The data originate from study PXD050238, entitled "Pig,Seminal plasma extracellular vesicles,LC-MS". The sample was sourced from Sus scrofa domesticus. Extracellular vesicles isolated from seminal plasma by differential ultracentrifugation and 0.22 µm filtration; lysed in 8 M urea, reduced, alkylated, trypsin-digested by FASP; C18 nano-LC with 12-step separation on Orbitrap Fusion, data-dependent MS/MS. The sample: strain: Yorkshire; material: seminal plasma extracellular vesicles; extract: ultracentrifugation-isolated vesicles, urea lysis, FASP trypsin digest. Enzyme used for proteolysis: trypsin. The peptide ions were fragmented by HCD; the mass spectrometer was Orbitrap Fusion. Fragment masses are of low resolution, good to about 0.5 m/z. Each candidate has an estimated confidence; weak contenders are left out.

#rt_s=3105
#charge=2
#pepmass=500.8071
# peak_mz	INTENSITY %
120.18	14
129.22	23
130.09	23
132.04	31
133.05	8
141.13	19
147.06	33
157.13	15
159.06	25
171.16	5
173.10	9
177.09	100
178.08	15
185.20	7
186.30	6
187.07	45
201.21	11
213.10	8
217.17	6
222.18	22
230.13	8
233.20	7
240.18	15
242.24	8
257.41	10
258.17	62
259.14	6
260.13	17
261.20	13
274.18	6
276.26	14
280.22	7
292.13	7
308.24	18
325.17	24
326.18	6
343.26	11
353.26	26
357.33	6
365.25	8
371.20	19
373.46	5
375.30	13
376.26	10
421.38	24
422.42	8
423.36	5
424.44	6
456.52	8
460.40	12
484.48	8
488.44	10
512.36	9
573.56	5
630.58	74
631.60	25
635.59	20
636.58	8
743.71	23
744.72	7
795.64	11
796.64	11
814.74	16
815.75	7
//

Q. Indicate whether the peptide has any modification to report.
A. None to report.

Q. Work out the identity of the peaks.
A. 630.58 y6 | 258.17 b3 | 187.07 b2 | 147.06 y1 | 353.26 b4-H2O | 631.60 y6 13C | 159.06 a2 | 129.22 y1-H2O | 743.71 y7 | 371.20 b4 | 260.13 y2 | 814.74 y8 | 240.18 b3-H2O | 460.40 y4 | 343.26 a4 | 230.13 a3 | 242.24 y2-H2O | 815.75 y8 13C | 744.72 y7 13C | 573.56 y5 | 373.46 y3

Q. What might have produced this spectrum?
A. ADAIGLSLIK [high]

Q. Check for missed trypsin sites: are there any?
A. No site was missed.

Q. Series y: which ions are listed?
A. y1, y2, y3, y4, y5, y6, y7 and y8.

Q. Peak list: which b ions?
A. b2, b3 and b4.

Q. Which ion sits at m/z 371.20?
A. m/z 371.20 is b4: the first 4 residues (ADAI), charge 1+.